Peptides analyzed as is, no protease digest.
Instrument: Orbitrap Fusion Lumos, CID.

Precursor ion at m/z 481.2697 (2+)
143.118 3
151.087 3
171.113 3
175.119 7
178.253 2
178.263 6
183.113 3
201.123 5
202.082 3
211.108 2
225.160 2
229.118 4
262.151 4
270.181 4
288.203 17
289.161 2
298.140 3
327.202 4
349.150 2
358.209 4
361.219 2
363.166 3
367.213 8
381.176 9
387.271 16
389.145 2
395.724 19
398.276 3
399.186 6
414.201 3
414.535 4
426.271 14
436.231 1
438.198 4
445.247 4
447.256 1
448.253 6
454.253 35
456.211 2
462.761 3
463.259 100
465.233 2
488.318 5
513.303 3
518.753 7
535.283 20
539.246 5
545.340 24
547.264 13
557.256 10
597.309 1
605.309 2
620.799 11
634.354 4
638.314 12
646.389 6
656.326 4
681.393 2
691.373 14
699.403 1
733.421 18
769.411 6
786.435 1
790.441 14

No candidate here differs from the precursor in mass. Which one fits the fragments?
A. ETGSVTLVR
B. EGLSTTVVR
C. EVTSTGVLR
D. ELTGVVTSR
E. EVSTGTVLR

Answer: E
Matching the b and y ions to the spectrum gives 3 for A, 1 for B, 7 for C, 2 for D and 9 for E.

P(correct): 99%
Ion assignments: 175.119 (y1) | 288.203 (y2) | 387.271 (y3) | 488.318 (y4) | 545.340 (y5) | 646.389 (y6) | 733.421 (y7) | 367.213 (y7++) | 229.118 (b2) | 358.209 (y7-H2O++) | 211.108 (b2-H2O) | 298.140 (b3-H2O) | 399.186 (b4-H2O) | 456.211 (b5-H2O) | 557.256 (b6-H2O) | 656.326 (b7-H2O) | 769.411 (b8-H2O) | 201.123 (a2)
Further peaks fit a co-eluting peptide: AVVGVSSVSR (2+, m/z 480.78): 171.113 (b2) | 262.151 (y2) | 270.181 (b3) | 327.202 (b4) | 361.219 (y3) | 426.271 (b5) | 448.253 (y4) | 513.303 (b6) | 535.283 (y5) | 634.354 (y6) | 691.373 (y7) | 699.403 (b8) | 786.435 (b9) | 790.441 (y8)